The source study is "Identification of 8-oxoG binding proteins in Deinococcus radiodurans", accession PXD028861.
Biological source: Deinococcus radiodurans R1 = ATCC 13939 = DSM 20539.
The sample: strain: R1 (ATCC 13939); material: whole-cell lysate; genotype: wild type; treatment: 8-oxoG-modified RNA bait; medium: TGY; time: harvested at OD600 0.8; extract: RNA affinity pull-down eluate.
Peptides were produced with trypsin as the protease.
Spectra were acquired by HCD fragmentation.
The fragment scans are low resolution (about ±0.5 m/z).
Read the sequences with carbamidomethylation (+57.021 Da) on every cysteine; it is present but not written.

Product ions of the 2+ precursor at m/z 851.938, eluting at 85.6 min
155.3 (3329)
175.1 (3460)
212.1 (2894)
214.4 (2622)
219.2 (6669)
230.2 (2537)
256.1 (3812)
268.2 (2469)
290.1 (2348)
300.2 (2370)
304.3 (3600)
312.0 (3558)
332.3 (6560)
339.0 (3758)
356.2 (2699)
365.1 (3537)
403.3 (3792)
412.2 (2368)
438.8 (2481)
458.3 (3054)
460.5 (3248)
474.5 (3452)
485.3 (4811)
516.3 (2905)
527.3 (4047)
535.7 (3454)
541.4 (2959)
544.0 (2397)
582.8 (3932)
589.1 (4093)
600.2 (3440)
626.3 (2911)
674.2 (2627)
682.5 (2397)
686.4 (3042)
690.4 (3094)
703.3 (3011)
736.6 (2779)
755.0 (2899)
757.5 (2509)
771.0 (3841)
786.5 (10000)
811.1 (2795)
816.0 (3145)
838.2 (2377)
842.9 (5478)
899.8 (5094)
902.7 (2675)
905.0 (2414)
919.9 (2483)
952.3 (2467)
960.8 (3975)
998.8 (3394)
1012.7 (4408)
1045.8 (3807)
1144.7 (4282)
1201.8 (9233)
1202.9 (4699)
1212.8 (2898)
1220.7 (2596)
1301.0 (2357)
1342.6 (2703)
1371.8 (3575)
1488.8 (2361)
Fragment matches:
| m/z | ion |
|---|---|
| 703.3 | y6 |
| 1144.7 | y10 |
| 1201.8 | y11 |
| 1371.8 | y13 |
| 219.2 | b2 |
| 332.3 | b3 |
| 403.3 | b4 |
| 541.4 | b6-H2O |
| 304.3 | a3 |
| 686.4 | y13 2+ or y6-NH3 |
| 842.9 | parent-H2O 2+ |
| 1202.9 | y11 iso1 |
Candidates, best first:
- M[Oxidation]ALAVGVNDLDELAQK, confident
Mods: oxidation on M1
Formula: C72H123N19O26S
Calculated mass: 1701.8607 Da
Matched intensity: 25%
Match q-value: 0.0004
Protein match: 3-octaprenyl-4-hydroxybenzoate carboxy-lyase (DR_0332, Q9RXI1)
Measured neutral mass: 1701.861 Da
Residues the ladder does not order: M1-A2, V7-L10, D11-K16